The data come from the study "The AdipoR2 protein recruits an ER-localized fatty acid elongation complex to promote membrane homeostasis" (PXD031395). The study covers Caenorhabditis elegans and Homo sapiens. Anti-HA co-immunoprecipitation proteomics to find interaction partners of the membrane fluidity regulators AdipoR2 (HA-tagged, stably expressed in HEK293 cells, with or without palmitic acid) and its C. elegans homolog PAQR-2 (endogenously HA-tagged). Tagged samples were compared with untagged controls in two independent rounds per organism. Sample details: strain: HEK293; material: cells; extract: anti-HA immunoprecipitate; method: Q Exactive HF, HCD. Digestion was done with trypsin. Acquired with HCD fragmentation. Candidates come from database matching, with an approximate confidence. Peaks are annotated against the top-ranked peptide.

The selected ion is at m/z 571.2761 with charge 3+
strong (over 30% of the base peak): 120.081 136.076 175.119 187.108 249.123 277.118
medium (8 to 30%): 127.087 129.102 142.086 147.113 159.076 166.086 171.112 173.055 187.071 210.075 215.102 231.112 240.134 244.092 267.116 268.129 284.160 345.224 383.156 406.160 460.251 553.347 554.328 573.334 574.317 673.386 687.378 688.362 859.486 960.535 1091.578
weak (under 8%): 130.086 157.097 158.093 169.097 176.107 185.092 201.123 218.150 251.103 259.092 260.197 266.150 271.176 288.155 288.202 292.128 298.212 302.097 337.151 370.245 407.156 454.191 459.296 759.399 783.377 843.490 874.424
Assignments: 129.102 (y1-H2O), 130.086 (y1-NH3), 136.076 (immonium Y), 147.113 (y1), 187.108 (a2), 201.123 (y2-NH3), 215.102 (b2), 218.150 (y2), 244.092 (internal DGA), 292.128 (internal GAY), 407.156 (internal DGAY), 459.296 (y4), 574.317 (y5), 673.386 (y6), 859.486 (y7), 960.535 (y8), 1091.578 (y9)
Candidate peptides:
#1 DVDGAYMTK(cm)VDLQAK, 75%
Neutral mass: 1710.806 Da